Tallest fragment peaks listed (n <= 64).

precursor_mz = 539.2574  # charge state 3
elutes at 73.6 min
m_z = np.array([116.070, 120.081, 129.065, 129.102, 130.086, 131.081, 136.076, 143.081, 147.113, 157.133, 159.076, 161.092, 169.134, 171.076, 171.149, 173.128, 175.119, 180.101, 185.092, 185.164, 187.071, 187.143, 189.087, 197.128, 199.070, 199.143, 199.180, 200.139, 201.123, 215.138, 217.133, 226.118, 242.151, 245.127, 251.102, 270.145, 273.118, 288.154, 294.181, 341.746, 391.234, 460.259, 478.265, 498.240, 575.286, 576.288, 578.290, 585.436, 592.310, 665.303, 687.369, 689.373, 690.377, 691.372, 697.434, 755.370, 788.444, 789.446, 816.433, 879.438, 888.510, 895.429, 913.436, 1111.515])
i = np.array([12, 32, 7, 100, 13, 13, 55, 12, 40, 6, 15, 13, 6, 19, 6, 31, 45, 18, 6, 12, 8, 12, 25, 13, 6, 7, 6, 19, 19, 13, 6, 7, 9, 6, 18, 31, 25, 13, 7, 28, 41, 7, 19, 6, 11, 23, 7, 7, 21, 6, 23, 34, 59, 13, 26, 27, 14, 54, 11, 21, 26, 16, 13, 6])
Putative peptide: TGNITSEGTYNSPFK 0.99
Modifications: none | Chemical formula: C70H106N18O26 | Matched intensity: 37% | Backbone bonds with an ion: 9 of 14 | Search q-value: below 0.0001 | Taxon: Mus musculus | Precursor neutral mass: 1614.750 Da
Peaks accounted for: 120.08 is imm F; 129.10 is y1-18; 130.09 is y1-17; 131.08 is a2; 136.08 is imm Y; 147.11 is y1; 159.08 is b2; 245.13 is a3; 273.12 is b3; 294.18 is y2; 391.23 is y3; 460.26 is y4-18; 478.27 is y4; 575.29 is y5-17; 592.31 is y5; 755.37 is y6; 895.43 is y8-18; 913.44 is y8
Probably mixed in: STVVLQC(+57.02)LR (2+, m/z 538.30): 175.12 is y1; 189.09 is b2; 288.15 is b3; 576.29 is y4; 689.37 is y5; 788.44 is y6

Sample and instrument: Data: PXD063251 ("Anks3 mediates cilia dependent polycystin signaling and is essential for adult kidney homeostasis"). The sample was sourced from Mus musculus. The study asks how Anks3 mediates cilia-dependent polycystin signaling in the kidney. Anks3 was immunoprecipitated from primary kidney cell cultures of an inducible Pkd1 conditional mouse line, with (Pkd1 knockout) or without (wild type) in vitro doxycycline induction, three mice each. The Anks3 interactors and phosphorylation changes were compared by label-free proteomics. The sample: strain: Pkd1 flox/flox; Pax8rtTA; TetOCre; material: primary kidney cell culture; extract: anti-Anks3 immunoprecipitate, 75 kDa gel band. Proteolytic enzyme: trypsin. Instrument for these spectra: Q Exactive Plus.